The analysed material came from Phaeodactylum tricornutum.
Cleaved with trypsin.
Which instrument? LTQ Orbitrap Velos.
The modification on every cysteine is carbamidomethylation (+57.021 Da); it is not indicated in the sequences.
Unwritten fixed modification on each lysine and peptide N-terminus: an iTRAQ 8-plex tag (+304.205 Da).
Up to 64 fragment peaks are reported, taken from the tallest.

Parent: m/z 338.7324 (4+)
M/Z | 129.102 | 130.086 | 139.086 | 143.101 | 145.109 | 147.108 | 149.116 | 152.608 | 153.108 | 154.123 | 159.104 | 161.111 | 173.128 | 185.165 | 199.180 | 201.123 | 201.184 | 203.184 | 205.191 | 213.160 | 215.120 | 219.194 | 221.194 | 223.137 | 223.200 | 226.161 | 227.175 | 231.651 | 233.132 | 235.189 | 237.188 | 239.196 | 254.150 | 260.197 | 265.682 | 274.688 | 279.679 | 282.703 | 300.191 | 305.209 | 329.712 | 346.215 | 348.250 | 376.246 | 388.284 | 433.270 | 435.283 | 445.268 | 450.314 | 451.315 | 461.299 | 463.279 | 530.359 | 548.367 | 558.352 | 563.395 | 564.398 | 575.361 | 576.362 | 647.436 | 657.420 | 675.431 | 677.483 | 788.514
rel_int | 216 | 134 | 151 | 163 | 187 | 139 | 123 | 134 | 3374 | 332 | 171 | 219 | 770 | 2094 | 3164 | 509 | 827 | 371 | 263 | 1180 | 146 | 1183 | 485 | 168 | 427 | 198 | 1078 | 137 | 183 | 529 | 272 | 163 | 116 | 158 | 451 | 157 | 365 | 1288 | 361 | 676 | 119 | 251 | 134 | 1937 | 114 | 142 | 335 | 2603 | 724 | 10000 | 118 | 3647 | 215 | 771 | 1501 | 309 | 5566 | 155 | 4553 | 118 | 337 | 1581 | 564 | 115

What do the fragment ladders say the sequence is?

Charge 4+ and m/z 338.7324 put the neutral mass of the precursor at 1350.900 Da.

Reading from the C-terminal end, the y series starts at water plus a proton (19.018):
y1 451.315: +432.297 = K(+304.21)
y2 564.398: +113.083 = L/I
y3 677.483: +113.085 = L/I
The whole peptide (MH+) lies 674.42 above the last y ion, matching an open gap

b ions in order from the N-terminus, measured from a proton (1.007):
b1 376.246: +375.239 = A with the terminal +304.21
b2 463.279: +87.033 = S
b3 576.362: +113.083 = L/I
b4 675.431: +99.069 = V
b5 788.514: +113.083 = L/I
The gap from the last b ion to the whole peptide (MH+, less water) is 545.38, which corresponds to perhaps K(+304.21) + L/I (order unknown)

matched_peptide = ASLVILK; calculated_mass = 1350.906 Da. The ladders do not distinguish L from I.

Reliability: 0.99
Peak identities: 451.315 y1 | 564.398 y2 | 576.362 b3 | 463.279 b2 | 199.180 IL-CO internal | 445.268 b2-H2O | 185.165 LV-CO internal | 376.246 b1 | 675.431 b4 | 558.352 b3-H2O | 282.703 y2 2+ | 213.160 LV internal | 227.175 IL internal | 548.367 a3 | 173.128 SL-CO internal | 305.209 cleaved tag | 677.483 y3 | 201.123 SL internal | 300.191 SLV internal | 657.420 b4-H2O | 435.283 a2 | 226.161 y1 2+ | 348.250 a1 | 647.436 a4 | 788.514 b5